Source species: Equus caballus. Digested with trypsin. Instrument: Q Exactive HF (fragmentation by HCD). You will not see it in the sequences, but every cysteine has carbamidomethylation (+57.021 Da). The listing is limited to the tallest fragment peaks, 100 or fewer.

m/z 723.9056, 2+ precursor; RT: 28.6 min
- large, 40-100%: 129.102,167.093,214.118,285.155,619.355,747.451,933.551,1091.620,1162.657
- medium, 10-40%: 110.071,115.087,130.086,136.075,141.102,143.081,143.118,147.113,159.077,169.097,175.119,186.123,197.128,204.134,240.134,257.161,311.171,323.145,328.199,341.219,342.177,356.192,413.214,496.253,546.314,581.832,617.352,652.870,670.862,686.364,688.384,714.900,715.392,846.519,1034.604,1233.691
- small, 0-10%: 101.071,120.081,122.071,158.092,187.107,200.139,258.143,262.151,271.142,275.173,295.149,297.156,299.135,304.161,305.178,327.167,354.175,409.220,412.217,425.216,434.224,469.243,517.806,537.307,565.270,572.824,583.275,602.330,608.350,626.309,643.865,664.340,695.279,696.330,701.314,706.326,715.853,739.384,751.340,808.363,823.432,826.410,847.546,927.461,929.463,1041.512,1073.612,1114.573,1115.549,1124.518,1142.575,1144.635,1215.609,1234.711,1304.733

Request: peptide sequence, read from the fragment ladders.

The precursor m/z of 723.9056 at charge 2+ translates to a neutral mass of 1445.797 Da.

y ions read from the C-terminal end; the starting point is water plus a proton (19.018):
y1 175.119: +156.101 = R
y2 262.151: +87.032 = S
y3 409.220: +147.069 = F
y5 619.355: +210.135 = a gap that may be L/I + P (this step gives no order)
y6 747.451: +128.096 = K
y7 846.519: +99.068 = V
y8 933.551: +87.032 = S
y9 1034.604: +101.053 = T
y10 1091.620: +57.016 = G
y11 1162.657: +71.037 = A
y12 1233.691: +71.034 = A
y13 1304.733: +71.042 = A
The gap from the last y ion to the whole peptide (MH+) is 142.07, which corresponds to tentatively A + A

In the b series, reading runs from the N-terminus and begins at a proton (1.007):
b2 143.081: +142.074 = tentatively A + A
b3 214.118: +71.037 = A
b4 285.155: +71.037 = A
b5 356.192: +71.037 = A
b6 413.214: +57.022 = G

From these steps alone: {142.074}AAAGTSVK{210.135}FSR.

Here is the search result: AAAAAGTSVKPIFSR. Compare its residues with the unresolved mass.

- AA: calculated 142.074, observed 142.074
- PI: calculated 210.137, observed 210.135
Whole peptide: calculated 1445.799 Da, measured 1445.797.

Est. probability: 0.99
Annotation: 115.087 [a2], 120.081 [imm(F)], 143.081 [b2], 158.092 [y1-NH3], 159.077 [int(GT)], 169.097 [int(SV-H2O)], 175.119 [y1], 186.123 [a3], 187.107 [int(SV)], 214.118 [b3], 257.161 [a4], 262.151 [y2], 271.142 [int(AAAG)], 285.155 [b4], 328.199 [a5], 356.192 [b5], 409.220 [y3], 413.214 [b6], 496.253 [b7-H2O], 517.806 [y9 2+], 537.307 [y10-H2O 2+], 546.314 [y10 2+], 572.824 [y11-H2O 2+], 581.832 [y11 2+], 602.330 [y5-NH3], 608.350 [y12-H2O 2+], 617.352 [y12 2+], 619.355 [y5], 643.865 [y13-H2O 2+], 652.870 [y13 2+], 688.384 [y14 2+], 714.900 [prec-H2O 2+], 715.392 [prec-NH3 2+], 747.451 [y6], 846.519 [y7], 933.551 [y8], 1034.604 [y9], 1073.612 [y10-H2O], 1091.620 [y10], 1162.657 [y11], 1233.691 [y12], 1304.733 [y13]